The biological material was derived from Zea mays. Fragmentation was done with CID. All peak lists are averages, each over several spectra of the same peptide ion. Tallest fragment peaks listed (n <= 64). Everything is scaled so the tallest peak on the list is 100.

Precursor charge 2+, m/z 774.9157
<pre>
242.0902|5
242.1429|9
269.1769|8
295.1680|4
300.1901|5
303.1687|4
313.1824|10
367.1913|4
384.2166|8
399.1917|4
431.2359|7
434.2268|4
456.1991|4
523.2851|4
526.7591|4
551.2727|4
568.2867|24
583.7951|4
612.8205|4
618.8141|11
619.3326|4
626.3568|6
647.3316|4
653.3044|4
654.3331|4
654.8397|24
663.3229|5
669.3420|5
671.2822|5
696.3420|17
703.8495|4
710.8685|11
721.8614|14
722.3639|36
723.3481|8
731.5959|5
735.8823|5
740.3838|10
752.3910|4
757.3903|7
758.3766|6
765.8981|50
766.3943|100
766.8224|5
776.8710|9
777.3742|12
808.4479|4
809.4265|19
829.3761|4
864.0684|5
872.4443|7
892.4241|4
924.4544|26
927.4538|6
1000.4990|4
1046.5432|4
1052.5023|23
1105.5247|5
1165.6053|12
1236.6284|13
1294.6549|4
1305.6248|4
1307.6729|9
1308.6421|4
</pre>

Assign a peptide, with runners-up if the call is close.
QLAALQDLQHQQR, secure

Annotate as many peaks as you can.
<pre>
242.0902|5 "unknown"
242.1429|9 "b2+"
269.1769|8 "unknown"
295.1680|4 "b3-H2O+"
300.1901|5 "unknown"
303.1687|4 "y2+"
313.1824|10 "b3+"
367.1913|4 "b4-NH3+"
384.2166|8 "b4+"
399.1917|4 "unknown"
431.2359|7 "y3+"
434.2268|4 "unknown"
456.1991|4 "unknown"
523.2851|4 "unknown"
526.7591|4 "y8++"
551.2727|4 "y4-NH3+"
568.2867|24 "y4+"
583.7951|4 "unknown"
612.8205|4 "unknown"
618.8141|11 "y10++"
619.3326|4 "unknown"
626.3568|6 "unknown"
647.3316|4 "unknown"
653.3044|4 "unknown"
654.3331|4 "y11++"
654.8397|24 "unknown"
663.3229|5 "unknown"
669.3420|5 "unknown"
671.2822|5 "unknown"
696.3420|17 "y5+"
703.8495|4 "unknown"
710.8685|11 "y12++"
721.8614|14 "unknown"
722.3639|36 "b7-H2O+"
723.3481|8 "b7-NH3+"
731.5959|5 "unknown"
735.8823|5 "unknown"
740.3838|10 "b7+"
752.3910|4 "unknown"
757.3903|7 "unknown"
758.3766|6 "unknown"
765.8981|50 "prec-H2O++"
766.3943|100 "prec-NH3++"
766.8224|5 "unknown"
776.8710|9 "unknown"
777.3742|12 "unknown"
808.4479|4 "unknown"
809.4265|19 "y6+"
829.3761|4 "unknown"
864.0684|5 "unknown"
872.4443|7 "unknown"
892.4241|4 "unknown"
924.4544|26 "y7+"
927.4538|6 "unknown"
1000.4990|4 "unknown"
1046.5432|4 "unknown"
1052.5023|23 "y8+"
1105.5247|5 "unknown"
1165.6053|12 "y9+"
1236.6284|13 "y10+"
1294.6549|4 "unknown"
1305.6248|4 "unknown"
1307.6729|9 "y11+"
1308.6421|4 "unknown"
</pre>

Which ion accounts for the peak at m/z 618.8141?
m/z 618.8141: y10++, the last 10 residues (ALQDLQHQQR), charge 2+.

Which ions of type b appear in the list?
b2, b3, b4 and b7.